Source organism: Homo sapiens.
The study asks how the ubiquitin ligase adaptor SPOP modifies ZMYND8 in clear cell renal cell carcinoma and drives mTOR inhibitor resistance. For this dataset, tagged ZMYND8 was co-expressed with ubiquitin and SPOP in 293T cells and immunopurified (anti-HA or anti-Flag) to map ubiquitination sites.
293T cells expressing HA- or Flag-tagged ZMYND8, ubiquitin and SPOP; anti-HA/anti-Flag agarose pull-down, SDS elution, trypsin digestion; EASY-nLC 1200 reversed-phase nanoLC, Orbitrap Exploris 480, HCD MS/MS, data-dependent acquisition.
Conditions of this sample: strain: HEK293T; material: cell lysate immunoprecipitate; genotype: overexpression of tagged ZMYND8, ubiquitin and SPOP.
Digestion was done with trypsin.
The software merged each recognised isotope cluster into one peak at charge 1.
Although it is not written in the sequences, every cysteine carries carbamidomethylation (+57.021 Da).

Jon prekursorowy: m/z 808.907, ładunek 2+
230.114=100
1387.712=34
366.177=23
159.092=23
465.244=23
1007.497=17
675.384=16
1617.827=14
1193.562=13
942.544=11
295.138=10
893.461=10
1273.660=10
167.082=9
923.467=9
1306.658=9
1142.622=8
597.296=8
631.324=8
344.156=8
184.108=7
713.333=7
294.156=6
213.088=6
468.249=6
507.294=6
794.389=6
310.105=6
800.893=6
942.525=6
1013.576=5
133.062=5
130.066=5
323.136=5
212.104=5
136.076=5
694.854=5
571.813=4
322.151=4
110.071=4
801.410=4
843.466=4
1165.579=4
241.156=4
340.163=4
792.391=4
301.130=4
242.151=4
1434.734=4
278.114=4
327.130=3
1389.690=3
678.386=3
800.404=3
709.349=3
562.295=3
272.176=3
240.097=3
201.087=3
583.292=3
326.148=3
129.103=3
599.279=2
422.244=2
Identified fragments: [(110.071, "imm H"), (133.062, "y_1"), (201.087, "int. AE"), (212.104, "y_2-H2O"), (213.088, "y_2-NH3"), (230.114, "y_2"), (242.151, "int. AVA"), (326.148, "y_3-H2O"), (327.130, "y_3-NH3"), (344.156, "y_3"), (366.177, "b_3"), (422.244, "b_8++"), (465.244, "b_4"), (468.249, "int. PAVAE"), (507.294, "b_10++"), (562.295, "b_5"), (571.813, "b_11++"), (675.384, "b_6"), (694.854, "y_13++"), (800.404, "p-NH3++"), (843.466, "b_8"), (942.544, "b_9"), (1013.576, "b_10"), (1142.622, "b_11"), (1273.660, "b_12"), (1387.712, "b_13")]
Top hit: DLHVPIPAVAEMNPN, probability 0.99
Modified residues: none
Molecular formula: C71H113N19O22S
Matched intensity: 55%
Cleavages seen: 12 of 14
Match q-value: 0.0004
Neutral mass: 1615.799 Da
Termini: one end was not made by the enzyme